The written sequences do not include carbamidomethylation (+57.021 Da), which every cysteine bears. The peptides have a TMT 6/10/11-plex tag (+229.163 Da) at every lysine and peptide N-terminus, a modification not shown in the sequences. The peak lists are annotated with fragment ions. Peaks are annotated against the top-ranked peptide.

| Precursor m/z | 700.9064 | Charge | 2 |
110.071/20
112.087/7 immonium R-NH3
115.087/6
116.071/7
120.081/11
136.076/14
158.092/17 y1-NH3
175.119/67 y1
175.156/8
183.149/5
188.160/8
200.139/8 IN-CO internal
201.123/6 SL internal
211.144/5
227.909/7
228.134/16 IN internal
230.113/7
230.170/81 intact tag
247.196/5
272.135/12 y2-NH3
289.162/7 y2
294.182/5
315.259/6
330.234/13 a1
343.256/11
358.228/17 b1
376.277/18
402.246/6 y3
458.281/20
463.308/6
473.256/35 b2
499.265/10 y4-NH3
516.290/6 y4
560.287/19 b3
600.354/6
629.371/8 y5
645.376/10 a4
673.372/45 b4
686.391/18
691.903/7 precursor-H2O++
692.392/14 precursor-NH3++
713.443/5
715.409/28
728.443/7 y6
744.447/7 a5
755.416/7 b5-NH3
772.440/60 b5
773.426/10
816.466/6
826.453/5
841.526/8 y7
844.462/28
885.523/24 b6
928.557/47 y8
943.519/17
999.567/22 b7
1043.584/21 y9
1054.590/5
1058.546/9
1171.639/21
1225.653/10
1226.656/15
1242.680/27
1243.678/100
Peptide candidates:
1) QDSLVINLNR (very high, 99%)
Mods: only the fixed ones; Molecular formula: C57[13C]4H106N17[15N]O19; Monoisotopic mass: 1399.7986 Da; Precursor error: -0.3 ppm; Cleavages seen: 9 of 9; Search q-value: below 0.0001; Species: Homo sapiens; Precursor neutral mass: 1399.798 Da

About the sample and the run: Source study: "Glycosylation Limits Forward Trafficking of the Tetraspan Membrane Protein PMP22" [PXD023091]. Sample origin: Homo sapiens. Enzymatic digestion was performed using trypsin. Ion dissociation was performed by HCD.